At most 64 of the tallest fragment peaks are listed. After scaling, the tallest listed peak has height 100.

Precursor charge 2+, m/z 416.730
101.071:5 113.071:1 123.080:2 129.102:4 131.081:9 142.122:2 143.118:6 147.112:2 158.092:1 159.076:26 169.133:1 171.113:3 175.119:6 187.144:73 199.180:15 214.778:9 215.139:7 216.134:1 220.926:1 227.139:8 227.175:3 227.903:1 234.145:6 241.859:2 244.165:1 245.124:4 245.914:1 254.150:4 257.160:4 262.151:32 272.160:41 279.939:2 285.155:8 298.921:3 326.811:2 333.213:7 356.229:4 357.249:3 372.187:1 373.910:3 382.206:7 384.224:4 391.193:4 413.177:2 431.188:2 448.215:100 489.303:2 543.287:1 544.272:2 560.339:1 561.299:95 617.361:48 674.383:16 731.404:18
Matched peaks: 131.081 -> a2, 143.118 -> int GL-CO, 158.092 -> y1-NH3, 159.076 -> b2, 171.113 -> int GL, 175.119 -> y1, 199.180 -> int LI-CO, 227.175 -> int LI, 244.165 -> a3, 245.124 -> y2-NH3, 254.150 -> b3-H2O, 262.151 -> y2, 272.160 -> b3, 391.193 -> y3, 431.188 -> y4-NH3, 448.215 -> y4, 543.287 -> y5-H2O, 544.272 -> y5-NH3, 561.299 -> y5, 674.383 -> y6, 731.404 -> y7
Rank 1: TGLIGESR (99%)
Mods: none
Molecular formula: C34H61N11O13
Intensity explained: 63%
Organism: Synechocystis sp.
Observed mass: 831.445 Da

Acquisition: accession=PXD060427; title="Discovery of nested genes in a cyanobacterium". Source organism: Synechocystis sp. PCC 6803. The sample: strain: PCC 6803 wild type; material: cells; genotype: wild type carrying rhamnose-inducible FLAG-tagged protein plasmid; medium: CD medium, high-density cultivation; time: 24 h after rhamnose induction; extract: anti-FLAG co-immunoprecipitation eluate. The proteins were cleaved with trypsin. Mass spectrometer used: Q Exactive HF. Fragments with a clear isotope pattern were recalculated as singly charged ions.